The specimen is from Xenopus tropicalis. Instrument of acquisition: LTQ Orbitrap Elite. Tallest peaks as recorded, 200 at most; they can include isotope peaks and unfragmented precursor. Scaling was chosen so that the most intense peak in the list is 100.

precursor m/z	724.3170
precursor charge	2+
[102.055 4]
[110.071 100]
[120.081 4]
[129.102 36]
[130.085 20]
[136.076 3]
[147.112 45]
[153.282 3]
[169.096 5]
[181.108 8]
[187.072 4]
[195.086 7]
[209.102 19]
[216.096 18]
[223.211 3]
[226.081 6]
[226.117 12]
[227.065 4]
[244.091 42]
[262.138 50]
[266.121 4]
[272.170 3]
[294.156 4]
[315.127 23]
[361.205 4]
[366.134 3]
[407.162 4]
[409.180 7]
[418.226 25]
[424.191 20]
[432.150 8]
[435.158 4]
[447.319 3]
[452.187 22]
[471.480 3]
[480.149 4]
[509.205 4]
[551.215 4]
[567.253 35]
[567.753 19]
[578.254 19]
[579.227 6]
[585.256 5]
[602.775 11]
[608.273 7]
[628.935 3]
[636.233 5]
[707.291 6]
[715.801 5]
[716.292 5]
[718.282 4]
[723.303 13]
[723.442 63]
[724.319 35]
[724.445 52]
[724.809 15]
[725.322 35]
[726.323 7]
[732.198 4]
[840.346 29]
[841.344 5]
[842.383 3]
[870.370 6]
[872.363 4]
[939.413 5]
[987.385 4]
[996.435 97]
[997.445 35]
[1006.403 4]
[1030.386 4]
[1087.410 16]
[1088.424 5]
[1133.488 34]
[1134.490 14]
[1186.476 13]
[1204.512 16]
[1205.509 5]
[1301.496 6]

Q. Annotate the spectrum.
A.
imm H 110.071
y9 996.435
y2 262.138
y1 147.112
b2 244.091
y1-18 129.102
parent(2+) 724.319
y9+i 997.445
y10(2+) 567.253
y10 1133.488
y7 840.346
y4 418.226
b3 315.127
b4 452.187
a4 424.191
y1-17 130.085
int AH 209.102
y10(2+)+i 567.753
y5 578.254
a2 216.096
b10 1087.410
y11 1204.512
parent(2+)+i 724.809
y10+i 1134.490
b11 1186.476
y11(2+) 602.775
int C(cam)GVD 432.150
int AH-28 181.108
b6 608.273
int HGVD 409.180
int HG 195.086
b12 1301.496
b2-18 226.081
b8 870.370
y7+i 841.344
parent-17(2+)+i 716.292
y8 939.413
y11+i 1205.509
parent-17(2+) 715.801
b10+i 1088.424
b5 509.205
imm F 120.081
b9 1030.386
y3 361.205
int DFC(cam)G 480.149
int AHG 266.121
b4-17 435.158
b2-17 227.065
int HGV 294.156
imm E 102.055
a8 842.383

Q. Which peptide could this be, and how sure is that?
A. NEAHGVDFC(cam)GVDK 99%

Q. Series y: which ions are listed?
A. y1, y2, y3, y4, y5, y7, y8, y9, y10 and y11.

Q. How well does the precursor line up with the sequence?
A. m/z calculated: 724.3172. Resulting error: -0.2 ppm.

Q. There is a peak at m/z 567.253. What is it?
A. The identity of the m/z 567.253 peak is y10(2+): the last 10 residues (HGVDFCGVDK), charge 2+.

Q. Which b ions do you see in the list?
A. b2, b3, b4, b5, b6, b8, b9, b10, b11 and b12.